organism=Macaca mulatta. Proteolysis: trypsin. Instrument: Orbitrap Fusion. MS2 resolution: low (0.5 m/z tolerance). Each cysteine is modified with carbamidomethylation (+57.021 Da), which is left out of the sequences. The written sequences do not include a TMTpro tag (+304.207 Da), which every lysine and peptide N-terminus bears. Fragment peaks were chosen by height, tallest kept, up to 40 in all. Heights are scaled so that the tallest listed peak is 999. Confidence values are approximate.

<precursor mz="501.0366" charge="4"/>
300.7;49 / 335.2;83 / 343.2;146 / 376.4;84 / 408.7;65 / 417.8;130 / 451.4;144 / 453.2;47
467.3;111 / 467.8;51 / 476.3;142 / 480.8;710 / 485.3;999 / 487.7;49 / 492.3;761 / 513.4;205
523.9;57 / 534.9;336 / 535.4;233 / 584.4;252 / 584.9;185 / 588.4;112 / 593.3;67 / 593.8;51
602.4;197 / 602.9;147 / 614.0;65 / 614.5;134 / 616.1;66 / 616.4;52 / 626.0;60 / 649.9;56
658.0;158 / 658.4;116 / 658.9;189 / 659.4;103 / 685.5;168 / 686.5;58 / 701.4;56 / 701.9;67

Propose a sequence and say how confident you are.
AHSSM[+15.9949]VGVNLPHK (0.99)

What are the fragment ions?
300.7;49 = b3²⁺ / 335.2;83 = ? / 343.2;146 = y3²⁺ / 376.4;84 = b1 / 408.7;65 = ? / 417.8;130 = b5²⁺ / 451.4;144 = y1 / 453.2;47 = ?
467.3;111 = b6²⁺ / 467.8;51 = ? / 476.3;142 = ? / 480.8;710 = ? / 485.3;999 = a2 / 487.7;49 = ? / 492.3;761 = ? / 513.4;205 = b2
523.9;57 = ? / 534.9;336 = y7²⁺ / 535.4;233 = ? / 584.4;252 = y8²⁺ / 584.9;185 = ? / 588.4;112 = y2 / 593.3;67 = ? / 593.8;51 = ?
602.4;197 = b9²⁺ / 602.9;147 = ? / 614.0;65 = ? / 614.5;134 = ? / 616.1;66 = ? / 616.4;52 = ? / 626.0;60 = ? / 649.9;56 = ?
658.0;158 = y9²⁺ / 658.4;116 = ? / 658.9;189 = b10²⁺ / 659.4;103 = ? / 685.5;168 = y3 / 686.5;58 = y3 M+1 / 701.4;56 = y10²⁺ / 701.9;67 = ?

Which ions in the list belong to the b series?
b1, b2, b3, b5, b6, b9 and b10.

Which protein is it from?
Phosphoglycerate kinase (EGK_14994, G7MPJ6), residues 172 to 184; number of other genes with the same peptide: 1.

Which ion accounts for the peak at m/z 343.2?
Identity of m/z 343.2: y3²⁺ - the last 3 residues (PHK), charge 2+.

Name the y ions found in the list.
y1, y2, y3, y7, y8, y9 and y10.